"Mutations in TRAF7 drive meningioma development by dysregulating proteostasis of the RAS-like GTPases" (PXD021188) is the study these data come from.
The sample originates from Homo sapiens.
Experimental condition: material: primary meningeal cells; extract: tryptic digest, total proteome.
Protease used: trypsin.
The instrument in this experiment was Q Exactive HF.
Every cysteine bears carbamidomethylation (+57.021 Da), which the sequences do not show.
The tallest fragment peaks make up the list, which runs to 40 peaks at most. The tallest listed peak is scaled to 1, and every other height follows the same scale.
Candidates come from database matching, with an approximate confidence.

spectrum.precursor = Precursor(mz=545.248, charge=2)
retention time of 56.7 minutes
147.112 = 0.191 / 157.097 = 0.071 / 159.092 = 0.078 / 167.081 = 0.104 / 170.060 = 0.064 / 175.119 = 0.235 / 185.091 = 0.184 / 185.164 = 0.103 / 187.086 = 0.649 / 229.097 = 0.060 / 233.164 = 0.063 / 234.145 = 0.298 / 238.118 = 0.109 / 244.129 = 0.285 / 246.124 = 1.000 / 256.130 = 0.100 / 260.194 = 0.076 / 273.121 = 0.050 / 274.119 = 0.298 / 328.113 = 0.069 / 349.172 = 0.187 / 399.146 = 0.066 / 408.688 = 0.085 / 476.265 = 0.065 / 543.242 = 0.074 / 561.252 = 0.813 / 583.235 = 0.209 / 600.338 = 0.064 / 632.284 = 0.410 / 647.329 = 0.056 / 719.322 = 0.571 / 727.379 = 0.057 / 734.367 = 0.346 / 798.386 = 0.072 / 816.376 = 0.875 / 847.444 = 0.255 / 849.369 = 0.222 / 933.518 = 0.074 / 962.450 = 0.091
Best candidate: SWPSAPDDSK
Estimated confidence: 99%
Also possible: none found
Molecular formula: C47H68N12O18
Theoretical neutral mass: 1088.4775 Da
Share of listed intensity explained: 66%
From protein: PDZ and LIM domain protein 4 (PDLIM4, P50479)
Species: Homo sapiens
Measured neutral mass: 1088.481 Da
Order not shown by the fragments: S1-W2, P6-D7
Assignments: 147.112 (y1) | 234.145 (y2) | 349.172 (y3) | 561.252 (y5) | 632.284 (y6) | 719.322 (y7) | 816.376 (y8) | 408.688 (y8++) | 274.119 (b2) | 543.242 (y5-H2O) | 246.124 (a2) | 157.097 (int. PS-CO) | 167.081 (int. PS-H2O) | 185.091 (int. PS) | 238.118 (int. PSA-H2O) | 256.130 (int. PSA) | 328.113 (int. PDD) | 583.235 (int. PSAPDD) | 159.092 (immonium W)